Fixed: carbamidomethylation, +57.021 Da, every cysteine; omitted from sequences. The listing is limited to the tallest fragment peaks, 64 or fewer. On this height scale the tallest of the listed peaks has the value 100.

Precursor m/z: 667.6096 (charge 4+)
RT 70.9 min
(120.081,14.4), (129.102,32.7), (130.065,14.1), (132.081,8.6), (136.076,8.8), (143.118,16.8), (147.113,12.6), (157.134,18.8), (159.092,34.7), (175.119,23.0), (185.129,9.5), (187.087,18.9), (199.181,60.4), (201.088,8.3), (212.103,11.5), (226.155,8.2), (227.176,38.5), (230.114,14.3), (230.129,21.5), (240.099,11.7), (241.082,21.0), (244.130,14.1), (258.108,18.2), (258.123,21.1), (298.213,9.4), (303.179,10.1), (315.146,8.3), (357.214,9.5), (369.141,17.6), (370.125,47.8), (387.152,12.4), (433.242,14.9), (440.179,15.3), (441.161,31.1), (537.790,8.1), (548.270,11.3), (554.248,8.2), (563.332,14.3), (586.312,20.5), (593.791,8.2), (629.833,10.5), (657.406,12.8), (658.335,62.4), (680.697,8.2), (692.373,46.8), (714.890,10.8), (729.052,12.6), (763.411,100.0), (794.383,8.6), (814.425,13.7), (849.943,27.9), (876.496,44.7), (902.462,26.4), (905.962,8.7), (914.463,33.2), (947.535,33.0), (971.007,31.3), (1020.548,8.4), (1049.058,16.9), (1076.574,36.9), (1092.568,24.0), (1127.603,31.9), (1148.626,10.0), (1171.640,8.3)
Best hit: LLAWSGVLEWQEKPKPASVDANTK (prob. 0.99)
Calculated monoisotopic mass: 2666.4068 Da | Share of listed intensity explained: 35% | Bond coverage: 13 of 23 | Source protein: Mediator of RNA polymerase II transcription subunit 25 (MED25, Q71SY5) | Residues: 399-422 | Protein's organism: Homo sapiens | Measured neutral mass: 2666.409 Da | Stretches of unproven order: W10-K13, P14-K15, P16-V19, A21-T23
Marked peaks:
mz,ion
129.102,y1-H2O
147.113,y1
159.092,immonium W
199.181,a2
227.176,b2
244.130,int SGV
298.213,b3
357.214,int SGVL
433.242,y4
548.270,y5
680.697,y18+++
814.425,y22+++
849.943,y15++
902.462,y9
905.962,y16-NH3++
914.463,y16++
971.007,y17++
1020.548,y18++
1049.058,y19++
1092.568,y20++
1127.603,y11

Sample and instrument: Sampled organism(s): Homo sapiens. Peptides were generated by digestion with trypsin. These are HCD spectra.